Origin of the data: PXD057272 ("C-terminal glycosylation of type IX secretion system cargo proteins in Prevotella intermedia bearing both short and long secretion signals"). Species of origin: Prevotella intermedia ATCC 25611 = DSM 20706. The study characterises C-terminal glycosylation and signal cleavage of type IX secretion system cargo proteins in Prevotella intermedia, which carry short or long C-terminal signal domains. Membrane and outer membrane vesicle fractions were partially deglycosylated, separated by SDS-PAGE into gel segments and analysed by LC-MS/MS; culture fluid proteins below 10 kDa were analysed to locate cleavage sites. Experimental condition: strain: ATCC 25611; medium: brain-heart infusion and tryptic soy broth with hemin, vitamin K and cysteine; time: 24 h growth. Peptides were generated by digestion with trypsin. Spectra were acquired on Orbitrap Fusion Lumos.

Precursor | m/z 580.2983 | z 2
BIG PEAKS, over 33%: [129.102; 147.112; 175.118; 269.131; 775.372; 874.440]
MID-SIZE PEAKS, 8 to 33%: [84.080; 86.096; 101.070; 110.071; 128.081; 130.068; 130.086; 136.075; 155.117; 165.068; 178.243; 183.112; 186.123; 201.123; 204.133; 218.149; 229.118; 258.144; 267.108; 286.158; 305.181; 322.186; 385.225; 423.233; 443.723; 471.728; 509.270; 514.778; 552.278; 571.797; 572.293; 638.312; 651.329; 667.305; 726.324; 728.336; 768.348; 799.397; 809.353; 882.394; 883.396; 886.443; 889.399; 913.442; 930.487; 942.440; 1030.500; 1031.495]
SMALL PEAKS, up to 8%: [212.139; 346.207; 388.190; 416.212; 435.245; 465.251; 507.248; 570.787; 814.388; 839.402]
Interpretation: (+26.02)-MKVHEYQAK 70% / something else 30%
Precursor neutral mass: 1158.582 Da
Assignments:
84.080	K-NH3 immonium
101.070	Q immonium
110.071	H immonium
129.102	y1-H2O
130.068	a1
130.086	y1-NH3
136.075	Y immonium
147.112	y1
201.123	y2-NH3
218.149	y2
267.108	internal HE
269.131	b2-NH3
286.158	b2
346.207	y3
385.225	b3
388.190	y6++
471.728	b7++
507.248	b8++
509.270	y4
638.312	y5
651.329	b5
775.372	y6
814.388	b6
874.440	y7
942.440	b7